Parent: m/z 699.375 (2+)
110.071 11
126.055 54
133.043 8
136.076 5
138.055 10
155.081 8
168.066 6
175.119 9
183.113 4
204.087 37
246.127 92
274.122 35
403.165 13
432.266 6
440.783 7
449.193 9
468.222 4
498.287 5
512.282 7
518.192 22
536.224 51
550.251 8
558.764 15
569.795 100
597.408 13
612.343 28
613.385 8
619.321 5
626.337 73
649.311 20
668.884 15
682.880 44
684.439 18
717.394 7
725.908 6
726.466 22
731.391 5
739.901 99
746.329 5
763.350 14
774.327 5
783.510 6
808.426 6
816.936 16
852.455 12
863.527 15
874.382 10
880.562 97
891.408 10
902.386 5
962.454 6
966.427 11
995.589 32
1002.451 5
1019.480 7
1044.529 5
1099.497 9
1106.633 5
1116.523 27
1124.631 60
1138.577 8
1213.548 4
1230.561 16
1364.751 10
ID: C[Carbamidomethyl]IEDPVSPIVLR [very strong, 99%]
Molecular formula: C61H104N16O19S; Calculated monoisotopic mass: 1396.7384 Da; Explained intensity: 33%; Bond coverage: 7 of 11; Protein match: Integrin alpha-M (ITGAM, P11215); Residues: 721-732; Organism: Homo sapiens; Precursor neutral mass: 1396.735 Da; Specificity: one end was not made by the enzyme; Residues the ladder does not order: C1-I2, P8-L11
Interpreted peaks:
y1: 175.119
y5: 597.408
y6: 684.439
y7: 783.510
y8: 880.562
y8^2: 440.783
y9: 995.589
y10: 1124.631
b2: 274.122
b3: 403.165
b4: 518.192
y8-17: 863.527
y8-17^2: 432.266
a1: 133.043
a2: 246.127

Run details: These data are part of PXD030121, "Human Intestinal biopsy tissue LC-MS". This one is from Homo sapiens. Sample details: material: colon biopsy tissue; clinical group: severe ulcerative colitis; treatment: none (no infliximab history). The digest was prepared with trypsin. Mass spectrometer Orbitrap Exploris 480, fragmentation HCD.